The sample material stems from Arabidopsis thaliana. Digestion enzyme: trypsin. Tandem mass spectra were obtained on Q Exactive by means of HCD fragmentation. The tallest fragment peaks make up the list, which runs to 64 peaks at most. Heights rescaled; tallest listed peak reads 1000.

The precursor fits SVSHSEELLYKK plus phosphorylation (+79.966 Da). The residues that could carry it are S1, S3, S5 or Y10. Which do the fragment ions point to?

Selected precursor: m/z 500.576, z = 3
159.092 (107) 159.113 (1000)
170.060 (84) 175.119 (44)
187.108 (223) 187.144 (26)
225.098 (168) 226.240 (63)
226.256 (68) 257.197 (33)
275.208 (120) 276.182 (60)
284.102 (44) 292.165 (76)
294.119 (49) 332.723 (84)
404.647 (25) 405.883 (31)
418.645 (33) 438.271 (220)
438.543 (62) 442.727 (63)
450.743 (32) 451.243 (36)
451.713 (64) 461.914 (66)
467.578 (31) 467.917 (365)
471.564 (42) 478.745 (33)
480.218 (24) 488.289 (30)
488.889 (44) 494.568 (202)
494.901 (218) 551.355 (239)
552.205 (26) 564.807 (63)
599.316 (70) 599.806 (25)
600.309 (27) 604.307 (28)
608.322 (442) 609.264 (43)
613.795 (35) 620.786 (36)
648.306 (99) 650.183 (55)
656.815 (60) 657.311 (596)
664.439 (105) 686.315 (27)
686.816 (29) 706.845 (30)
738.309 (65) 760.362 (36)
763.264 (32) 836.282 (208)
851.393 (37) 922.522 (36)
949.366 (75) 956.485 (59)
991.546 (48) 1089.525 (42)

Evidence: y9^2 at 613.795 and y8 at 1089.525. Fits S5. Does not fit S3. Looking at b2 at 187.108, y10^2 at 657.311 and y8 at 1089.525, the match is with S5, not with S1. Modification at S5 explains y3 at 438.271, y4 at 551.355 and b7 at 836.282; modification at Y10 does not. With the modification at S5, the peptide reads SVSHS[Phospho]EELLYKK.

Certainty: confident, 99%
Ions assigned: 275.208 is y2; 438.271 is y3; 551.355 is y4; 276.182 is y4^2; 664.439 is y5; 332.723 is y5^2; 922.522 is y7; 1089.525 is y8; 613.795 is y9^2; 657.311 is y10^2; 438.543 is y10^3; 706.845 is y11^2; 471.564 is y11^3; 187.108 is b2; 836.282 is b7; 418.645 is b7^2; 949.366 is b8; 257.197 is y2-H2O; 991.546 is y8-H3PO4; 564.807 is y9-H3PO4^2; 608.322 is y10-H3PO4^2; 648.306 is y10-H2O^2; 480.218 is b5-H3PO4; 609.264 is b6-H3PO4; 738.309 is b7-H3PO4; 851.393 is b8-H3PO4; 159.113 is a2; 467.917 is precursor-H3PO4^3; 494.568 is precursor-H2O^3; 494.901 is precursor-NH3^3; 225.098 is internal SH; 292.165 is internal YK